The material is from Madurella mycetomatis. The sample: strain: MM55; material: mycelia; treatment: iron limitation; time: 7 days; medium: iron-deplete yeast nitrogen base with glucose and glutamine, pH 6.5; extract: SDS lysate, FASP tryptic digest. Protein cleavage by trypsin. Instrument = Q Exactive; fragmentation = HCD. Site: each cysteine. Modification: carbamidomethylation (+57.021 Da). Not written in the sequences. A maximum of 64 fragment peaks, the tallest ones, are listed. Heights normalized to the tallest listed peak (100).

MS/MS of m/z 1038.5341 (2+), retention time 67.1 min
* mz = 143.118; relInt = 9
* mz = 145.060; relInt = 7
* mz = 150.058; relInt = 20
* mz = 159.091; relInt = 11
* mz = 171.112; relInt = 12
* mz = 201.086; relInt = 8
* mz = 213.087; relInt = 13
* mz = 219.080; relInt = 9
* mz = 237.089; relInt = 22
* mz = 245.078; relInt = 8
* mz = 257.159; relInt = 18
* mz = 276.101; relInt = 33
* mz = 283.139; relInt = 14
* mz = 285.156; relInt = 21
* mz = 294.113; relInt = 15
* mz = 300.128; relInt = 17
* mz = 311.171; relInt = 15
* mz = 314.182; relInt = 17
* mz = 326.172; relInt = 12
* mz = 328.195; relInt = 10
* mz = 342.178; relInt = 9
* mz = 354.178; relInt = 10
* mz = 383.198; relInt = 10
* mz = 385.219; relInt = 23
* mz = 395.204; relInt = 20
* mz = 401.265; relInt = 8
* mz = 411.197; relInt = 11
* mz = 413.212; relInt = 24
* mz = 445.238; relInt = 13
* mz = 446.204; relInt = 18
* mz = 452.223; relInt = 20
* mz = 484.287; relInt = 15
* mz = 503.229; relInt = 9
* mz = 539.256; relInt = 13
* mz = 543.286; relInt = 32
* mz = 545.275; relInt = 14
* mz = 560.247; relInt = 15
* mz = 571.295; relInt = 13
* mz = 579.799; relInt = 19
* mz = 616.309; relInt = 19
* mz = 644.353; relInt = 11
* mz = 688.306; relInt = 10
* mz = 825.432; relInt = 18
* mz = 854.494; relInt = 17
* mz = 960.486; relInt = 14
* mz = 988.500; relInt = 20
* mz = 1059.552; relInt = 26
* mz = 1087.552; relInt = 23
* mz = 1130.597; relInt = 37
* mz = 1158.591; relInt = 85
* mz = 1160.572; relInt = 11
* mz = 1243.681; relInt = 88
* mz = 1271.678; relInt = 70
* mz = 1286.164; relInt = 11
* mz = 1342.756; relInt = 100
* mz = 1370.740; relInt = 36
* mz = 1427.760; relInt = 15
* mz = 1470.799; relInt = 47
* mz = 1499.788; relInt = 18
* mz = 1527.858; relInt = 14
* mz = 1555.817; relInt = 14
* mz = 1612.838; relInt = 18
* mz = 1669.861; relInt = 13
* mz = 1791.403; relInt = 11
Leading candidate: ESGLRPGQYVAIVGAGGGLGSM, probability 98%
Calculated mass: 2075.0470 Da
Intensity explained: 54%
Bonds covered: 13 of 21
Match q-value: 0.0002
Species: Madurella mycetomatis
Termini: one end was not made by the enzyme
Interpreted peaks:
150.058 y1
219.080 y2-18
237.089 y2
276.101 y3-18
283.139 internal-PGQ
285.156 internal-VGAG
294.113 y3
446.204 y5-18
503.229 y6-18
543.286 b5
545.275 internal-PGQYV
560.247 y7-18
579.799 b11(2+)
616.309 internal-PGQYVA
688.306 y9-18
825.432 b8
1059.552 a10
1087.552 b10
1130.597 a11
1158.591 b11
1243.681 a12
1271.678 b12
1370.740 b13
1427.760 b14
1555.817 b16
1612.838 b17
1669.861 b18